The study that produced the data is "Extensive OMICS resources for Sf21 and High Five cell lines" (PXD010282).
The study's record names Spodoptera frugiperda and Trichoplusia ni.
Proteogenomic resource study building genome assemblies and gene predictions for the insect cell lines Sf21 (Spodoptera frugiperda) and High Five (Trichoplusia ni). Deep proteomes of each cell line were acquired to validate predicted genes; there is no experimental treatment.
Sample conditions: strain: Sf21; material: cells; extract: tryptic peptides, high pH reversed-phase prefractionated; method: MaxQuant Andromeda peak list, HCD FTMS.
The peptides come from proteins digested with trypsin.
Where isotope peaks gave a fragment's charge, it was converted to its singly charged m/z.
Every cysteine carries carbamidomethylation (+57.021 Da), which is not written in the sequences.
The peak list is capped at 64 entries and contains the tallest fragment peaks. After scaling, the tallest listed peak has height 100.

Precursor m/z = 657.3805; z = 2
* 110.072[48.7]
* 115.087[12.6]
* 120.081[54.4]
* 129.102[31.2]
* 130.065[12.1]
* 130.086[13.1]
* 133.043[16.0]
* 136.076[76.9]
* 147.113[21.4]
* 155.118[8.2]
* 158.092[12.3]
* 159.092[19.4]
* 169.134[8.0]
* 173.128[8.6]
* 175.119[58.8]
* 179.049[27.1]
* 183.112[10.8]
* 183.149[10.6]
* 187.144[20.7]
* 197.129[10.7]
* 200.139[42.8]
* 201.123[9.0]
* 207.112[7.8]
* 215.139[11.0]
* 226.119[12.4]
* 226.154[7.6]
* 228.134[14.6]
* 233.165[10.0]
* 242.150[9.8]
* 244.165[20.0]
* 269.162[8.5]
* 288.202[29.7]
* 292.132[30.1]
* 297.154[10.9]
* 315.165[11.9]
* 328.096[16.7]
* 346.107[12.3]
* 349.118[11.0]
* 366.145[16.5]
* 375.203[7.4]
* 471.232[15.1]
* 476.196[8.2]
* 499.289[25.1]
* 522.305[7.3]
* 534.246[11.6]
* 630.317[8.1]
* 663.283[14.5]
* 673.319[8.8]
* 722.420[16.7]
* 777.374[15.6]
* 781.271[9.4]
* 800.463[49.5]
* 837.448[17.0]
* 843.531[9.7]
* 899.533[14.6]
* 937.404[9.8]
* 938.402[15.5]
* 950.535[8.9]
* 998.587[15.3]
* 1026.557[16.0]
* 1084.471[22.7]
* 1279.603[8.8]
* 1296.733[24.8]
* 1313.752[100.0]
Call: RAQDLLSLEIR (0.90)
Molecular formula: C56H100N18O18; Calculated monoisotopic mass: 1312.7463 Da; Mass error: +0.1 ppm; Matched intensity: 20%; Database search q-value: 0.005; From protein: Calcyclin-binding protein (LOC118271747, A0A2H1X061); Protein positions: 27-37; Species: Spodoptera frugiperda; Observed mass: 1312.746 Da
Marked peaks:
158.092: y1-NH3
175.119: y1
288.202: y2
471.232: b4
843.531: y7
1026.557: b9
1313.752: precursor